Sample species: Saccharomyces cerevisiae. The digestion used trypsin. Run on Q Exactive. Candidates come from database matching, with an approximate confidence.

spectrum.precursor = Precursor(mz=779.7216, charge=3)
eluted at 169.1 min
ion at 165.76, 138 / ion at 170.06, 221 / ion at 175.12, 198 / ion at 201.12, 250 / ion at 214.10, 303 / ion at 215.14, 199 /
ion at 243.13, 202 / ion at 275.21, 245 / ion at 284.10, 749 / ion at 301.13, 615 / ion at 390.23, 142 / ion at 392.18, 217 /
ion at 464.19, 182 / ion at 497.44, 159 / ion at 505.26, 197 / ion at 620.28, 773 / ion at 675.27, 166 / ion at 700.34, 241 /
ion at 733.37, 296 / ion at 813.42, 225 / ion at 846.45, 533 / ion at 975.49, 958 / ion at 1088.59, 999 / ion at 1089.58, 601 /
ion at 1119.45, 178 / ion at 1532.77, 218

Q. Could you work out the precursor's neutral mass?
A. Multiplying (m/z − 1.00728) by 3 gives a neutral mass of 2336.143 Da.

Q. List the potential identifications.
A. WNYLDISDEIIELIDDDKK
Estimated confidence: 99%

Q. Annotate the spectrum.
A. 1088.59 y9, 975.49 y8, 620.28 y5, 284.10 b2-NH3, 301.13 b2, 846.45 y7, 733.37 y6, 201.12 internal-IS, 275.21 y2, 1532.77 y13, 392.18 internal-YLD, 243.13 internal-EI, 215.14 internal-EI-CO, 505.26 y4, 464.19 b3, 1119.45 b9-NH3, 675.27 b5-NH3, 390.23 y3

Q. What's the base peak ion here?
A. The peak at m/z 1088.59 is y9: the last 9 residues (IELIDDDKK), charge 1+.

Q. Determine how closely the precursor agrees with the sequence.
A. The m/z calculates to 779.7214, so the error is +0.3 ppm.

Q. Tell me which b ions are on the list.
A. b2 and b3.